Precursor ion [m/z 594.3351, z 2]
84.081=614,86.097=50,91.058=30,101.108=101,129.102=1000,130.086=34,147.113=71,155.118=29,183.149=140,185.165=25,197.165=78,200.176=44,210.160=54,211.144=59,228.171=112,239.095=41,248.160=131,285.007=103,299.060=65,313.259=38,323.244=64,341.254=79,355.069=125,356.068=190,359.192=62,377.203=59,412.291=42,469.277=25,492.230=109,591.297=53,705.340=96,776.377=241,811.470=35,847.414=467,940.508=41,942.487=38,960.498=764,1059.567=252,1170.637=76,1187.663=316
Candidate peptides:
1. KVIAANVDETK [99%]
Modifications: none; Formula: C51H90N14O18; Theoretical neutral mass: 1186.6558 Da; Precursor error: -0.1 ppm; Bonds covered: 10 of 10; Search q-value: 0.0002; Protein's organism: Nitrososphaera viennensis; Neutral mass: 1186.656 Da
Fragment annotation:
y_1 147.113
y_2 248.160
y_3 377.203
y_4 492.230
y_5 591.297
y_6 705.340
y_7 776.377
y_8 847.414
y_9 960.498
y_10 1059.567
b_2 228.171
b_3 341.254
b_4 412.291
b_8 811.470
b_9 940.508
y_1-H2O 129.102
y_1-NH3 130.086
y_3-H2O 359.192
y_9-H2O 942.487
b_2-H2O 210.160
b_2-NH3 211.144
b_3-H2O 323.244
a_1 101.108
a_2 200.176
a_3 313.259
precursor 1187.663
Imm-K-NH3 84.081
Imm-L/I 86.097

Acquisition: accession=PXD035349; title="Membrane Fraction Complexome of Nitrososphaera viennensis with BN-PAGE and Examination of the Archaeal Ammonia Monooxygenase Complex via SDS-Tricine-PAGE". Organism(s): Nitrososphaera viennensis EN76. Recorded for this sample: strain: EN76; material: membrane fraction; medium: freshwater medium with ammonium chloride and pyruvate; setting: continuous bioreactor culture; extract: n-dodecyl-beta-D-maltoside solubilised membrane proteins, gel bands. Protein cleavage by trypsin. The mass spectrometer used for acquisition was Q Exactive HF. Fragment m/z values are singly charged equivalents where a charge could be assigned, and as recorded otherwise.